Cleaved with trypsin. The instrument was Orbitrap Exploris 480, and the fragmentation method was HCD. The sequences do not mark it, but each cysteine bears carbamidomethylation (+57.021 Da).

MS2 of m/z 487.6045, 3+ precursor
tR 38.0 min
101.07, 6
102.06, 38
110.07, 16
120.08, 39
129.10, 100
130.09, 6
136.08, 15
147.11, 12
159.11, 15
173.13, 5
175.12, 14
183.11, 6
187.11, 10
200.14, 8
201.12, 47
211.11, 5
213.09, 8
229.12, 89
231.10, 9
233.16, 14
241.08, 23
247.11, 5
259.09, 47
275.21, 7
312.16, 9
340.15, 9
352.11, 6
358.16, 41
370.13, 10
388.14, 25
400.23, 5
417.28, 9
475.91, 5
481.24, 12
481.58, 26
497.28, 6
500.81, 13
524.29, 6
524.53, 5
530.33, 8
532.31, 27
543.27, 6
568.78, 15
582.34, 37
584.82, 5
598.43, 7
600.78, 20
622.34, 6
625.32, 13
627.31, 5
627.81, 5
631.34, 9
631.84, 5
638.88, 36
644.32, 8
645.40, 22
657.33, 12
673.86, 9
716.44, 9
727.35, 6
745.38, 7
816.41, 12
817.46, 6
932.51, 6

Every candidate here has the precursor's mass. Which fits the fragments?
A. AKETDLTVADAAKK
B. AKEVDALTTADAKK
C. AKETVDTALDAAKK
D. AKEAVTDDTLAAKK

(C)
Ion types: b and y; matched: 6 for A, 5 for B, 13 for C and 5 for D.

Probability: 0.99
Fragment assignments:
147.11,y1
275.21,y2
417.28,y4
532.31,y5
645.40,y6
716.44,y7
817.46,y8
932.51,y9
631.34,y12 2+
200.14,b2
644.32,b6
745.38,b7
816.41,b8
129.10,y1-H2O
130.09,y1-NH3
622.34,y12-H2O 2+
183.11,b2-NH3
312.16,b3-NH3
727.35,b7-H2O
102.06,imm. E